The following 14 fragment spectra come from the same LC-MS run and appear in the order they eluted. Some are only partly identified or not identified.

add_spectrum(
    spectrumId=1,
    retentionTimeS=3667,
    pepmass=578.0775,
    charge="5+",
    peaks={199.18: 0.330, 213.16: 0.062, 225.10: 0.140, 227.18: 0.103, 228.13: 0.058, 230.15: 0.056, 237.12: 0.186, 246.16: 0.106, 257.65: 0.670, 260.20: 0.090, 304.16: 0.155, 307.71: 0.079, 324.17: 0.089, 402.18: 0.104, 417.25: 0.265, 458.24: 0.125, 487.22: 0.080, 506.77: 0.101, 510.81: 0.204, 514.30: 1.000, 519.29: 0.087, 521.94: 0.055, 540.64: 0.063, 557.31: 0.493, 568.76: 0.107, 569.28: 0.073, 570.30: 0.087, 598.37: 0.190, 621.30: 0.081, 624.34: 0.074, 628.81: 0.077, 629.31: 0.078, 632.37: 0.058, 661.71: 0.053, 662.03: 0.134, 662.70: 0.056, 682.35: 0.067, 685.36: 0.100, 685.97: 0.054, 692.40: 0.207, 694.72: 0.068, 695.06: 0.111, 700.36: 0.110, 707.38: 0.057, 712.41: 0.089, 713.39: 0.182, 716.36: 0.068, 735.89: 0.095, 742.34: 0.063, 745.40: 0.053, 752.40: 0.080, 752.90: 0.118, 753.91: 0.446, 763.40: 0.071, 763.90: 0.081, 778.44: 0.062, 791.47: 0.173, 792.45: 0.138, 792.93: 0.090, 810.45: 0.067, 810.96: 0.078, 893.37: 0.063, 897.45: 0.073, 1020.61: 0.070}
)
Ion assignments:
m/z 304.16: y2
m/z 417.25: y3
m/z 514.30: y4
m/z 257.65: y4 2+
m/z 700.36: y6
m/z 402.18: b3
m/z 682.35: y6-H2O
m/z 237.12: a2
Proposed peptide: TYHTEFNPPKEHMKDDITGEPLER with an M+2 precursor [90%]

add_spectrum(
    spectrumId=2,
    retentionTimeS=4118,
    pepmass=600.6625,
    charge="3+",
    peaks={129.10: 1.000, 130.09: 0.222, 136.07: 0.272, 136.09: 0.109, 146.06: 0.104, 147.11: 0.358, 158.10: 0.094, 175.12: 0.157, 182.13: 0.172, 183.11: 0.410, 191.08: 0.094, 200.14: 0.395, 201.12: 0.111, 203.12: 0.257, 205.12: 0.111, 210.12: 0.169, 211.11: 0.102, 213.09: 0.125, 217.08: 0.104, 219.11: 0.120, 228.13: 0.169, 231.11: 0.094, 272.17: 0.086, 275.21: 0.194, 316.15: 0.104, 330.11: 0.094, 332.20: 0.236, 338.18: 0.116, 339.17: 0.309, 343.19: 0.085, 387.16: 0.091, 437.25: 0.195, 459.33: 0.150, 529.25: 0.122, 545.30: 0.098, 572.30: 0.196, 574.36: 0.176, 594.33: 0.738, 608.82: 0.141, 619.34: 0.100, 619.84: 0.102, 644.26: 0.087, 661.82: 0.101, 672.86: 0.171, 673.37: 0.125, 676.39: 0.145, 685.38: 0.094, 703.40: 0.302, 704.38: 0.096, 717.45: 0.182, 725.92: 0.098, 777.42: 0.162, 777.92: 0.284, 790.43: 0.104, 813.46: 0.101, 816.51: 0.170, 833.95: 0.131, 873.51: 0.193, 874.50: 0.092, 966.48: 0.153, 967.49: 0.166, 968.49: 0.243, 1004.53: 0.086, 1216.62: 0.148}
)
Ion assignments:
m/z 147.11: y1
m/z 275.21: y2
m/z 459.33: y4
m/z 574.36: y5
m/z 703.40: y6
m/z 873.51: y8
m/z 437.25: y8 2+
m/z 1004.53: y9
m/z 1216.62: y11
m/z 608.82: y11 2+
m/z 672.86: y12 2+
m/z 228.13: b2
m/z 129.10: y1-H2O
m/z 130.09: y1-NH3
m/z 343.19: y6-H2O 2+
m/z 777.92: y14-NH3 2+
m/z 210.12: b2-H2O
m/z 211.11: b2-NH3
m/z 338.18: b3-H2O
m/z 339.17: b3-NH3
m/z 332.20: b6-NH3 2+
m/z 777.42: b7-H2O
m/z 966.48: b9-NH3
m/z 661.82: b12-H2O 2+
m/z 200.14: a2
m/z 594.33: p-H2O 3+
m/z 213.09: int PD
m/z 967.49: b9-NH3 13C
Proposed peptide: QVQVKPDMGLEDALKK with an M+1 precursor [99%]

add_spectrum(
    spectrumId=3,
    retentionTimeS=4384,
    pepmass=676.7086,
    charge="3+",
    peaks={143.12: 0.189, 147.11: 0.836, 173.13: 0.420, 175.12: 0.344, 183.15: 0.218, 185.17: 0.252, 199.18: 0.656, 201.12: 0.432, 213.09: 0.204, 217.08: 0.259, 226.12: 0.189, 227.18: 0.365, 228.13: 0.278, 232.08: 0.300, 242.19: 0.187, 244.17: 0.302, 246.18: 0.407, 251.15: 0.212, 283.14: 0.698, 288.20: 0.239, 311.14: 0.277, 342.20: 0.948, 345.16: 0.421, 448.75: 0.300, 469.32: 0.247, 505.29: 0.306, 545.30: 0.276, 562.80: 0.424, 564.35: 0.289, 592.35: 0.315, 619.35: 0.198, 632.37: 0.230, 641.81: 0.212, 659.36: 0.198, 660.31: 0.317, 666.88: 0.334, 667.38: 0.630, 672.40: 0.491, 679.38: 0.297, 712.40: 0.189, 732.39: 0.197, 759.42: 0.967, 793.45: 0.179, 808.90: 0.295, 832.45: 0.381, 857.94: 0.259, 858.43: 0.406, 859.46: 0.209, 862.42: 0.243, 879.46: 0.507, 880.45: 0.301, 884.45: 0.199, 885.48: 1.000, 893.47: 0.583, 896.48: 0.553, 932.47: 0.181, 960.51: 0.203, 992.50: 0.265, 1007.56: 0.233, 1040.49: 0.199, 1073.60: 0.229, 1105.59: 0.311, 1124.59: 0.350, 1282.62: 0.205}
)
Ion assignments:
m/z 147.11: y1
m/z 632.37: y5
m/z 832.45: y7
m/z 960.51: y8
m/z 1073.60: y9
m/z 893.47: y16 2+
m/z 242.19: b2
m/z 712.40: b7
Proposed peptide: LKAEAAQIELQAELESRK with an M+1 precursor [90%]

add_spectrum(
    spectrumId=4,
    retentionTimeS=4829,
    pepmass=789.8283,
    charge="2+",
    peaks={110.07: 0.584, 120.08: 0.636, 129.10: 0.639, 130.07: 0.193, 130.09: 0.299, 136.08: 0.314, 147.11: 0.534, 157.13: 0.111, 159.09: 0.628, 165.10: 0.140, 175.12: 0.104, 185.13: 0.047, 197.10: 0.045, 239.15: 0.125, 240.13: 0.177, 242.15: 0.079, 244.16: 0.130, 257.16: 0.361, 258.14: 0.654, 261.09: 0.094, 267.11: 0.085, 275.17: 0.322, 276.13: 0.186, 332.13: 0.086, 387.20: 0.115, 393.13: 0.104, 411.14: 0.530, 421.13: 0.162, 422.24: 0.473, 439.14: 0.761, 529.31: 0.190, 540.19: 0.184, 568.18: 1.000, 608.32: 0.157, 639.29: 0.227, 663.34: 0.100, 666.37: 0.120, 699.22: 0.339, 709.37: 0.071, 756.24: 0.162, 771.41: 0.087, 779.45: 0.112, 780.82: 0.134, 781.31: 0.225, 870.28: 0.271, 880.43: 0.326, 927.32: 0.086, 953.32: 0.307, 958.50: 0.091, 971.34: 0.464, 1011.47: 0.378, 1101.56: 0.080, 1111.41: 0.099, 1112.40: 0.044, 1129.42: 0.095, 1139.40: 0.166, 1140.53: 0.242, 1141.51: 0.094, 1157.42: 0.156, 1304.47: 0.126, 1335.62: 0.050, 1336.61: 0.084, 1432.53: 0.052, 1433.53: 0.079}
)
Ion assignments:
m/z 147.11: y1
m/z 275.17: y2
m/z 422.24: y3
m/z 608.32: y4
m/z 709.37: y5
m/z 880.43: y7
m/z 1011.47: y8
m/z 639.29: y10 2+
m/z 439.14: b4
m/z 568.18: b5
m/z 699.22: b6
m/z 756.24: b7
m/z 870.28: b8
m/z 971.34: b9
m/z 1157.42: b10
m/z 1432.53: b12
m/z 129.10: y1-H2O
m/z 130.09: y1-NH3
m/z 257.16: y2-H2O
m/z 258.14: y2-NH3
m/z 421.13: b4-H2O
m/z 953.32: b9-H2O
m/z 1139.40: b10-H2O
m/z 411.14: a4
m/z 540.19: a5
m/z 1129.42: a10
m/z 780.82: p-H2O 2+
m/z 781.31: p-NH3 2+
m/z 261.09: int EM
m/z 267.11: int HE
m/z 276.13: int FQ
m/z 110.07: imm. H
m/z 120.08: imm. F
m/z 159.09: imm. W
m/z 1433.53: b12 13C
Proposed peptide: C[Pyro-carbamidomethyl]ASHEMGNTWFQK [70%]

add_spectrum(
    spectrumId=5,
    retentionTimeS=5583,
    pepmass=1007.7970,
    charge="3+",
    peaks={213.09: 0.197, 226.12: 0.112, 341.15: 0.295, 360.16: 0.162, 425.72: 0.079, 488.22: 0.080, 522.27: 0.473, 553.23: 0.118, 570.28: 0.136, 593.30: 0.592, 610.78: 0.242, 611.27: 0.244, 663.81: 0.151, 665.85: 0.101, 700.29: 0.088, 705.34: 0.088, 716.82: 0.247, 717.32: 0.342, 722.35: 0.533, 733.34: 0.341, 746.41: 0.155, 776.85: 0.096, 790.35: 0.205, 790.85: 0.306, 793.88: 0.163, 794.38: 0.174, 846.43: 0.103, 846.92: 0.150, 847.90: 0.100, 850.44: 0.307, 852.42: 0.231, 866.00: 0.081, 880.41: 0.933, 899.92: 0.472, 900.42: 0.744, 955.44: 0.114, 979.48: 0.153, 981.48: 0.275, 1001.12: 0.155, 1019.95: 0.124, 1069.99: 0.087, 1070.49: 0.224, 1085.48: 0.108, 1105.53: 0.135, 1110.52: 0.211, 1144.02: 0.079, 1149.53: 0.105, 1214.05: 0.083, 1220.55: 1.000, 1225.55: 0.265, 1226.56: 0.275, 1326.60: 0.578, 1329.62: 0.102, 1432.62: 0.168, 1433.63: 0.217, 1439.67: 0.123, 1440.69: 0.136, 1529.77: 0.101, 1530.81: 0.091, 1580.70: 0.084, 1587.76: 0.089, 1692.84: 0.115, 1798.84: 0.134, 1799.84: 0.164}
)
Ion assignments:
m/z 522.27: y4
m/z 593.30: y5
m/z 722.35: y6
m/z 850.44: y7
m/z 425.72: y7 2+
m/z 981.48: y8
m/z 1110.52: y9
m/z 1225.55: y10
m/z 1326.60: y11
m/z 663.81: y11 2+
m/z 1439.67: y12
m/z 793.88: y13 2+
m/z 1798.84: y15
m/z 899.92: y15 2+
m/z 1069.99: y18 2+
m/z 570.28: b4
m/z 733.34: b5
m/z 880.41: b6
m/z 1220.55: b9
m/z 610.78: b9 2+
m/z 1432.62: b11
m/z 716.82: b11 2+
m/z 790.35: b12 2+
m/z 852.42: a6
m/z 1001.12: p-NH3 3+
m/z 213.09: int DP
m/z 226.12: int PQ
m/z 341.15: int PQD
m/z 360.16: int PDF
m/z 488.22: int FPQD
m/z 700.29: int PQDPDF
m/z 717.32: b11 2+ 13C
m/z 790.85: b12 2+ 13C
m/z 794.38: y13 2+ 13C
m/z 900.42: y15 2+ 13C
m/z 1070.49: y18 2+ 13C
m/z 1226.56: y10 13C
m/z 1433.63: b11 13C
m/z 1799.84: y15 13C
Proposed peptide: FREHYFPQDPDFITDEMKEAPSYR with an M+3 precursor [99%]

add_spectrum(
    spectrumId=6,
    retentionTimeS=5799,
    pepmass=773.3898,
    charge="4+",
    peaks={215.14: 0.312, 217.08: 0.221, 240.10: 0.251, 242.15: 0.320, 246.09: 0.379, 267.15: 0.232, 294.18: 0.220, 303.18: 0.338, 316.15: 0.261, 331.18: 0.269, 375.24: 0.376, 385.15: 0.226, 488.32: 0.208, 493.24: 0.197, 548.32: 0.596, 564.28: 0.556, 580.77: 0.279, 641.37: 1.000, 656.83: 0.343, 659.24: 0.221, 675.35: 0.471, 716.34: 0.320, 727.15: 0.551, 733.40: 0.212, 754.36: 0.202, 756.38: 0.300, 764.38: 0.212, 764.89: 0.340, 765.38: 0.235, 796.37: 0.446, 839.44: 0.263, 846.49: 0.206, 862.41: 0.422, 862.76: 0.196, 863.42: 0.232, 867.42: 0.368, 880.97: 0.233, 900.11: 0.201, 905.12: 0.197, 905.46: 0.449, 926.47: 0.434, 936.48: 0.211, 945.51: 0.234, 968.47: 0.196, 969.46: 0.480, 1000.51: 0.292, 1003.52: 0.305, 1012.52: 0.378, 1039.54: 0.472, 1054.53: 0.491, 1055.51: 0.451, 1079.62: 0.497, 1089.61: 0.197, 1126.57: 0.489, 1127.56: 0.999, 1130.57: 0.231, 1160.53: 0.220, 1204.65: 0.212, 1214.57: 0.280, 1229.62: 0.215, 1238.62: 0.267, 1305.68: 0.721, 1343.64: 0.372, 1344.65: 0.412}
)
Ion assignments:
m/z 294.18: y2
m/z 1079.62: y9
m/z 880.97: y14 2+
m/z 246.09: b3
m/z 936.48: y15-NH3 2+
m/z 1000.51: y16-NH3 2+
m/z 1229.62: y20-NH3 2+
Proposed peptide: GMGIQQSQGWQQYMIHHPEPHVLLFK with an M+1 precursor [55%]

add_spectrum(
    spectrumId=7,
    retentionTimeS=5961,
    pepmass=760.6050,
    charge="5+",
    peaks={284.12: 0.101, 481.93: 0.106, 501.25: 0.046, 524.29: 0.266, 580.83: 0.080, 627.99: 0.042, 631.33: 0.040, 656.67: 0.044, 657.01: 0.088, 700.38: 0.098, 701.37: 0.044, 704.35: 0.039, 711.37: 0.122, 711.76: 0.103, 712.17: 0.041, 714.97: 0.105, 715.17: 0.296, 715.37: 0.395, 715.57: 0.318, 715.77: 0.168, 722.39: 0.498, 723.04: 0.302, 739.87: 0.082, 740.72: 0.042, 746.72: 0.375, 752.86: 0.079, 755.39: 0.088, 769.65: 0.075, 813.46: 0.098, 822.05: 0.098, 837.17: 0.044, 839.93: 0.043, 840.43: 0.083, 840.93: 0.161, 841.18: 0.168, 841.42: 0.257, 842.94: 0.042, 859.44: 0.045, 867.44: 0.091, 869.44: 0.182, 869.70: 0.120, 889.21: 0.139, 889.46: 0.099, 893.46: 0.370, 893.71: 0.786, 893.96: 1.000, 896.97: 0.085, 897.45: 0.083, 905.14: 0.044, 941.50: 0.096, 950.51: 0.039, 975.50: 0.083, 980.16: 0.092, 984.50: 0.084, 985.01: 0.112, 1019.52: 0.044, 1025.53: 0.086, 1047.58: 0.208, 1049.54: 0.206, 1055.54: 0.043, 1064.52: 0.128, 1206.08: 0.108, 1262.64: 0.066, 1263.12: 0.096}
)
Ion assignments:
m/z 501.25: y4
m/z 700.38: y6
m/z 813.46: y7
m/z 1047.58: y9
m/z 524.29: y9 2+
m/z 580.83: y10 2+
m/z 722.39: y13 2+
m/z 481.93: y13 3+
m/z 714.97: y30 5+
m/z 715.17: y30 5+ 13C
m/z 715.37: y30 5+ 13C2
m/z 715.57: y30 5+ 13C3
Proposed peptide: LLPLTWHSHISLRLEFYSC[Carbamidomethyl]PGEIPHLAKPC[Carbamidomethyl]PK with an M+2 precursor [60%]

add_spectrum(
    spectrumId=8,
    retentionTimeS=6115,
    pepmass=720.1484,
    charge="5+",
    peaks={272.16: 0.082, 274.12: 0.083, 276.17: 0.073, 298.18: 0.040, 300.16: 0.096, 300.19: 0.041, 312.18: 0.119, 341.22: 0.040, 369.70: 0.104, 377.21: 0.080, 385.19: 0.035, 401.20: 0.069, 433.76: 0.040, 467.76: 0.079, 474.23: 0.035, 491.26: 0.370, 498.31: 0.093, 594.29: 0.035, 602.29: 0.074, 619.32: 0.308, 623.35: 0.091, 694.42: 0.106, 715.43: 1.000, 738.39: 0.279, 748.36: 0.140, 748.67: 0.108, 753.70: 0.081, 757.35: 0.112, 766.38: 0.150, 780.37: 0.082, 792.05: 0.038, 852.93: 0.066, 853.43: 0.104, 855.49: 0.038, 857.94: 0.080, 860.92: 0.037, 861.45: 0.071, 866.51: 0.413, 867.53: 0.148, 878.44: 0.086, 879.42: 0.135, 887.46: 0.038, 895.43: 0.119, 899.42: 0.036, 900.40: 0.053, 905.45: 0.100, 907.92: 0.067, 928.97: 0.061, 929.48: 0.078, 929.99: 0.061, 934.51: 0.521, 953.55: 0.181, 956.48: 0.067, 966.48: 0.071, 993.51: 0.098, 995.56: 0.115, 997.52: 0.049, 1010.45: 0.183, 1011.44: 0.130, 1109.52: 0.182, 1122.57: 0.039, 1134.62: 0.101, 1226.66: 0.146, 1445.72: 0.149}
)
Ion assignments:
m/z 276.17: y2
m/z 377.21: y3
m/z 491.26: y4
m/z 619.32: y5
m/z 766.38: y6
m/z 895.43: y7
m/z 1010.45: y8
m/z 1109.52: y9
m/z 857.94: y15 2+
m/z 474.23: y4-NH3
m/z 602.29: y5-NH3
m/z 300.16: int GLE
Proposed peptide: NPNTNNLGLEHMGIEMDKGGHIIVDEFQNTTR with an M+2 precursor [75%]

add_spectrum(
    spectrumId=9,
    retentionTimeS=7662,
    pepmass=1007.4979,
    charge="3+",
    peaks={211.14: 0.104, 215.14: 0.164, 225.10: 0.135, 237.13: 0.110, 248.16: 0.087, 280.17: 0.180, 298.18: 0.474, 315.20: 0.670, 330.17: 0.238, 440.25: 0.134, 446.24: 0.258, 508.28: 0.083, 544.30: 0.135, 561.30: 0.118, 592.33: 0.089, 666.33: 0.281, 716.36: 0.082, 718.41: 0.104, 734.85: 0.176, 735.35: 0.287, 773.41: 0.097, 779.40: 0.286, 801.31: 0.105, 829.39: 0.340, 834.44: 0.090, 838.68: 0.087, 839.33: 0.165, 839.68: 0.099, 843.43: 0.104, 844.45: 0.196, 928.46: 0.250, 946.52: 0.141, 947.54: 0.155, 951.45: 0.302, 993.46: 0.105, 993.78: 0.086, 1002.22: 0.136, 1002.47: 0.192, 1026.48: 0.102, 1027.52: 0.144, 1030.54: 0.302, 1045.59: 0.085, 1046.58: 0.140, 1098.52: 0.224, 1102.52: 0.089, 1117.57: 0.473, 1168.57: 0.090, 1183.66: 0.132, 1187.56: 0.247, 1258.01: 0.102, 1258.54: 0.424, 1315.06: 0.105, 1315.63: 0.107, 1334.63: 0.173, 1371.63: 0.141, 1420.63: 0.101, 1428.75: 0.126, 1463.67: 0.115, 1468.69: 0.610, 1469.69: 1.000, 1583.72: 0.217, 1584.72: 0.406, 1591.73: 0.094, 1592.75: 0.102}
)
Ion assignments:
m/z 315.20: y3
m/z 446.24: y4
m/z 666.33: y6
m/z 829.39: y7
m/z 928.46: y8
m/z 1027.52: y9
m/z 1187.56: y10
m/z 1334.63: y11
m/z 1463.67: y12
m/z 1591.73: y13
m/z 280.17: b5 2+
m/z 773.41: b7
m/z 844.45: b8
m/z 1030.54: b9
m/z 1117.57: b10
m/z 1428.75: b13
m/z 843.43: b15 2+
m/z 298.18: y3-NH3
m/z 834.44: b15-H2O 2+
m/z 1168.57: b20-H2O 2+
m/z 440.25: int PTLQ
m/z 716.36: int PTLQEF
m/z 1592.75: y13 13C
Proposed peptide: KGPIYDVAWSPTLQEFC[Carbamidomethyl]VVYGYMPAK with an M+1 precursor [99%]

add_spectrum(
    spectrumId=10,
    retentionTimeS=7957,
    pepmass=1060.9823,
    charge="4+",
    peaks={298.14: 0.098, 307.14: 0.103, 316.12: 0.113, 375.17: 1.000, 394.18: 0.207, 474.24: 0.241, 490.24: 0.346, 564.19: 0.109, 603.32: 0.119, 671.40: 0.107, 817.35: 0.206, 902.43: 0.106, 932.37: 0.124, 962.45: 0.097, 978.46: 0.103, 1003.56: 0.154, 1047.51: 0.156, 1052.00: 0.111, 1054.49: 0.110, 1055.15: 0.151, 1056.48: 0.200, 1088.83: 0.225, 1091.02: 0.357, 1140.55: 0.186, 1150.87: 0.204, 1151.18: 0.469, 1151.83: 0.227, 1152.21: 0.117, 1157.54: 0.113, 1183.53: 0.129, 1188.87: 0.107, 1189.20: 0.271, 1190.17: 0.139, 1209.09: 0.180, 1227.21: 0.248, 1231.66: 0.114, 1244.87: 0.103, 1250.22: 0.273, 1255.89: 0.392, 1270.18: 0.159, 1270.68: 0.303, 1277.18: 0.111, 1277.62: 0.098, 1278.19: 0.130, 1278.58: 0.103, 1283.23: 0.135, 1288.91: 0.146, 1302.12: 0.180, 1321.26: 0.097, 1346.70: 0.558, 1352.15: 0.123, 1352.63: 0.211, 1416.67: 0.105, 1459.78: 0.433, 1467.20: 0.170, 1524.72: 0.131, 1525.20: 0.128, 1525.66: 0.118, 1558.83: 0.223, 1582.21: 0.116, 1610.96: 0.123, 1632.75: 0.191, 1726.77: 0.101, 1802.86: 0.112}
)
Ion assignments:
m/z 307.14: y2
m/z 394.18: y3
m/z 817.35: y6
m/z 932.37: y7
m/z 962.45: y15 2+
m/z 1047.51: y17 2+
m/z 1091.02: y18 2+
m/z 1140.55: y19 2+
m/z 1209.09: y20 2+
m/z 1352.15: y23 2+
m/z 1416.67: y24 2+
m/z 1467.20: y25 2+
m/z 978.46: y25 3+
m/z 1524.72: y26 2+
m/z 1582.21: y27 2+
m/z 1055.15: y27 3+
m/z 1632.75: y28 2+
m/z 1088.83: y28 3+
m/z 1150.87: y29 3+
m/z 1188.87: y30 3+
m/z 1255.89: y32 3+
m/z 1288.91: y33 3+
m/z 375.17: b3
m/z 474.24: b4
m/z 316.12: int SNN
m/z 1189.20: y30 3+ 13C
Proposed peptide: TC[Carbamidomethyl]IVSNNWTDDTETGQHVSGLSLIRPYFDDFFESC[Carbamidomethyl]K with an M+2 precursor [80%]; alternatively TC[Carbamidomethyl]IVSN[Deamidated]NWTDDTETGQHVSGLSLIRPYFDDFFESC[Carbamidomethyl]K with an M+1 precursor [10%]; alternatively TC[Carbamidomethyl]IVSNN[Deamidated]WTDDTETGQHVSGLSLIRPYFDDFFESC[Carbamidomethyl]K with an M+1 precursor [10%]

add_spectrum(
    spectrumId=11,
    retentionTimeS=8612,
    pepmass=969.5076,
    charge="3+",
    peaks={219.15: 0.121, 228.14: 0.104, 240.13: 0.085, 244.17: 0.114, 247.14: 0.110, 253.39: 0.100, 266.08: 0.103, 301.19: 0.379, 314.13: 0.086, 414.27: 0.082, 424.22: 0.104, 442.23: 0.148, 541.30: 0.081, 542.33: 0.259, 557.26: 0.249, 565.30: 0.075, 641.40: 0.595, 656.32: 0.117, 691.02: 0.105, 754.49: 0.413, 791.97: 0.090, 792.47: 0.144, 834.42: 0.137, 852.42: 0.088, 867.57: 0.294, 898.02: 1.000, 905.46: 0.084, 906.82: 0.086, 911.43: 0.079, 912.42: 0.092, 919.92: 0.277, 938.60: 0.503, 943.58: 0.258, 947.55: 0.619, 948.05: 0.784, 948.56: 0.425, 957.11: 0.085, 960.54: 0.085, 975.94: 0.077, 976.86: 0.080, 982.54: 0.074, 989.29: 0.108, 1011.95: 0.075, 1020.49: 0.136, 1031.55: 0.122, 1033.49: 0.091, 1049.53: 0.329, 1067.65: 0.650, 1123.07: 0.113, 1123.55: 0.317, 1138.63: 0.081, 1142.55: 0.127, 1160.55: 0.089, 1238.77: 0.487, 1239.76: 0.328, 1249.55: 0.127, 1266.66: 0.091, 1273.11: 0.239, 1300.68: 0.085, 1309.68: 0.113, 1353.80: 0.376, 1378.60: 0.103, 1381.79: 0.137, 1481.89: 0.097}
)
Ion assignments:
m/z 244.17: y2
m/z 301.19: y3
m/z 414.27: y4
m/z 542.33: y5
m/z 641.40: y6
m/z 754.49: y7
m/z 867.57: y8
m/z 938.60: y9
m/z 1067.65: y10
m/z 1381.79: y13
m/z 834.42: b7
m/z 905.46: b8
m/z 1020.49: b9
m/z 1249.55: b11
m/z 919.92: b16 2+
m/z 975.94: b17-NH3 2+
Proposed peptide: KLGVC[Carbamidomethyl]EFADNDQFSNLEALIVQLGPK with an M+1 precursor [85%]

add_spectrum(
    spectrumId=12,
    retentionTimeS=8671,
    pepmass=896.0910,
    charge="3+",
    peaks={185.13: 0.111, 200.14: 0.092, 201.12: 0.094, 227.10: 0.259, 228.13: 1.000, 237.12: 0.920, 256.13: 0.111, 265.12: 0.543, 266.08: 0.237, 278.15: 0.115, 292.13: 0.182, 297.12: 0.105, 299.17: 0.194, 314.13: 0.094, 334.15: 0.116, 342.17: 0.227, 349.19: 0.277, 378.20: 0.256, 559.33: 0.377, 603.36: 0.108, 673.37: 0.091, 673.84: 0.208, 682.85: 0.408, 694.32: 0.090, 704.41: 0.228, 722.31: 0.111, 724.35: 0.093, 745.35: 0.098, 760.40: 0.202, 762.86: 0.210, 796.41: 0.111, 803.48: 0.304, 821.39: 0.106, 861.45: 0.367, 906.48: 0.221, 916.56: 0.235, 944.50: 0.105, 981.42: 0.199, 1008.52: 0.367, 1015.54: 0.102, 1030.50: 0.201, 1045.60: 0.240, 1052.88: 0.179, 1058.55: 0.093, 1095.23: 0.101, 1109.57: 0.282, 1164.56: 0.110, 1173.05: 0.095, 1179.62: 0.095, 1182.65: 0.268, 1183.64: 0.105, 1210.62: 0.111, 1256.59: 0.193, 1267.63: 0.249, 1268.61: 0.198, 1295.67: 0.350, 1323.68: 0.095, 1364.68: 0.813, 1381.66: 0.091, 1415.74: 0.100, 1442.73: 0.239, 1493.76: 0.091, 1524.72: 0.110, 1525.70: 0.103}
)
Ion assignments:
m/z 278.15: y2
m/z 349.19: y3
m/z 559.33: y5
m/z 673.37: y6
m/z 760.40: y7
m/z 861.45: y8
m/z 1008.52: y9
m/z 1109.57: y10
m/z 1210.62: y11
m/z 1267.63: y12
m/z 1364.68: y13
m/z 682.85: y13 2+
m/z 1524.72: y14
m/z 762.86: y14 2+
m/z 1173.05: y22 2+
m/z 228.13: b2
m/z 342.17: b3
m/z 673.84: y13-H2O 2+
m/z 694.32: b7-H2O
m/z 200.14: a2
m/z 185.13: int IA
m/z 227.10: int PE
m/z 256.13: int PGT
m/z 292.13: int SGF
m/z 314.13: int PES
Proposed peptide: [Carbamyl]-AINPESGFFGVC[Carbamidomethyl]PGTTFTSNPIAMK [75%]

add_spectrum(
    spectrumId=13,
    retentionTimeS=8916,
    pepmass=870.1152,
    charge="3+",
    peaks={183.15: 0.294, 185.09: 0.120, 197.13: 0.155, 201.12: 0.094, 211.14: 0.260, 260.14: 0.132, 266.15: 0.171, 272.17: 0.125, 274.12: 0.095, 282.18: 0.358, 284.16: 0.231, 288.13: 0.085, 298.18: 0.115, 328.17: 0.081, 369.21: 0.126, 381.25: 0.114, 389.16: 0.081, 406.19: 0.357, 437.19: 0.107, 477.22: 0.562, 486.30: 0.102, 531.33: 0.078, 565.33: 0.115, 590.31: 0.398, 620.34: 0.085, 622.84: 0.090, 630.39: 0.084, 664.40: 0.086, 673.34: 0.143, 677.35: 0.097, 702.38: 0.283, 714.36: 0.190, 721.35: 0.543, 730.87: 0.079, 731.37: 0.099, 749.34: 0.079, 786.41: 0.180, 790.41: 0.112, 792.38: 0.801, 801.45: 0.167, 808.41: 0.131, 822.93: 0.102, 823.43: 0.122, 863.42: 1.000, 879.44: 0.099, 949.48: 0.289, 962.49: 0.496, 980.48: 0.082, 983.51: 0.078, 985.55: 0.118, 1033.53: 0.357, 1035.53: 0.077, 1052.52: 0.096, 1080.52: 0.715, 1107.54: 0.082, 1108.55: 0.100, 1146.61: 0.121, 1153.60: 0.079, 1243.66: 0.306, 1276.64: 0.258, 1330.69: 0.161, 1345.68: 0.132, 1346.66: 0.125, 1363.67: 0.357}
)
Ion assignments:
m/z 406.19: y3
m/z 477.22: y4
m/z 590.31: y5
m/z 721.35: y6
m/z 792.38: y7
m/z 863.42: y8
m/z 962.49: y9
m/z 1033.53: y10
m/z 1146.61: y11
m/z 1243.66: y12
m/z 1330.69: y13
m/z 1153.60: y21 2+
m/z 673.34: b6
m/z 786.41: b7
m/z 949.48: b8
m/z 1080.52: b9
m/z 1276.64: b11
m/z 1363.67: b12
m/z 730.87: b13 2+
m/z 822.93: b15 2+
m/z 389.16: y3-NH3
m/z 328.17: b6-H2O 2+
m/z 1345.68: b12-H2O
m/z 1346.66: b12-NH3
m/z 1052.52: a9
m/z 183.15: int PL-CO
m/z 185.09: int SP
m/z 197.13: int PV
m/z 211.14: int PL
m/z 266.15: int PVS-H2O
m/z 274.12: int C[Carbamidomethyl]L
m/z 282.18: int PLA
m/z 284.16: int PVS
m/z 298.18: int SPL
m/z 369.21: int SPLA
m/z 381.25: int PLAV
m/z 437.19: int C[Carbamidomethyl]LY
m/z 565.33: int PVSPLA
m/z 823.43: b15 2+ 13C
Proposed peptide: KGDIVC[Carbamidomethyl]LYMPVSPLAVAAMLAC[Carbamidomethyl]AR with an M+2 precursor [99%]

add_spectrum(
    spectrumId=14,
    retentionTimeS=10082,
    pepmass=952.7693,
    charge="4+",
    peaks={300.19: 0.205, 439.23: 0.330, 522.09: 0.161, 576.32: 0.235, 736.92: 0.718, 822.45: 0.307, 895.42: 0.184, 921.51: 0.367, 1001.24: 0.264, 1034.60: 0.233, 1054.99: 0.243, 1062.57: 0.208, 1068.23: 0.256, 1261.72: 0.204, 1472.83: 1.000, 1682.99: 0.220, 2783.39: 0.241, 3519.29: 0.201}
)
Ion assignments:
m/z 576.32: y5
m/z 822.45: y7
m/z 921.51: y8
m/z 1034.60: y9
m/z 1261.72: y12
m/z 1472.83: y14
m/z 736.92: y14 2+
m/z 300.19: b3
m/z 439.23: int PNGGI
Proposed peptide: LVSMPFQQVLHVITSQDAQPLPNGGIIVFVMGQLK with an M+3 precursor [50%]

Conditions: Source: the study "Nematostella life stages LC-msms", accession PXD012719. Sample: Nematostella vectensis. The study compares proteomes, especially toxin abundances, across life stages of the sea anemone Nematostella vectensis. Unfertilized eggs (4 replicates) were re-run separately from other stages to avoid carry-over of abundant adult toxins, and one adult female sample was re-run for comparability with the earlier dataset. Proteins were cut into peptides with trypsin. The spectra come from Q Exactive, and fragmentation was by HCD.